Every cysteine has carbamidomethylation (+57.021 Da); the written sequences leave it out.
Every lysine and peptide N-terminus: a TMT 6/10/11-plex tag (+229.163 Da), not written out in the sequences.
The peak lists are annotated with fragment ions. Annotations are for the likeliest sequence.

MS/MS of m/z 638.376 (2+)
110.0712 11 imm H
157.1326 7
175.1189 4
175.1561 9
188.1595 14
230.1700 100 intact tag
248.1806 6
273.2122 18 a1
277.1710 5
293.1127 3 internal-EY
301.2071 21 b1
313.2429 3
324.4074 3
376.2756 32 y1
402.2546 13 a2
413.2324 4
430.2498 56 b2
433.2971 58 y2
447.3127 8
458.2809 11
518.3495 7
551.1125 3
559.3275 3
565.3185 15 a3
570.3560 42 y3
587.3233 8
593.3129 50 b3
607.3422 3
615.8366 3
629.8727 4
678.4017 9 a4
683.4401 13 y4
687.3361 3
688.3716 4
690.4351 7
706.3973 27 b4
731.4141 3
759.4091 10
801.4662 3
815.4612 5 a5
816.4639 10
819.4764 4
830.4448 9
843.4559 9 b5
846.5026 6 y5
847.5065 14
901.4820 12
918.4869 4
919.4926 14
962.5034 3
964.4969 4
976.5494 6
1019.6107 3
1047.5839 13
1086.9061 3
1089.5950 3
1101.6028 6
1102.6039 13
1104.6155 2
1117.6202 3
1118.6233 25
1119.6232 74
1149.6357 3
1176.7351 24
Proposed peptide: AEYLHGK
Confidence in the match: 0.99
Modified residues: only the fixed ones
Monoisotopic mass: 1274.7389 Da
Explained intensity: 56%
Backbone bonds with an ion: 6 of 6
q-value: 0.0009
Protein's organism: Mus musculus

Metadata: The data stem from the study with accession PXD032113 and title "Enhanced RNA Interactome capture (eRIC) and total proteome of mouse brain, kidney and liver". Material from Mus musculus was analysed. Organ cryosections UV-crosslinked (254 nm) or not, lysed, poly(A) RNPs captured on LNA2.T beads and RNase-eluted; SP3 digestion, TMT10plex labelling, high-pH fractionation; nano-LC C18 on Orbitrap Fusion Lumos, positive DDA. Experimental condition: strain: C57BL/6J; genotype: wild type. Proteins were subjected to digestion with trypsin. Instrument: Orbitrap Fusion Lumos.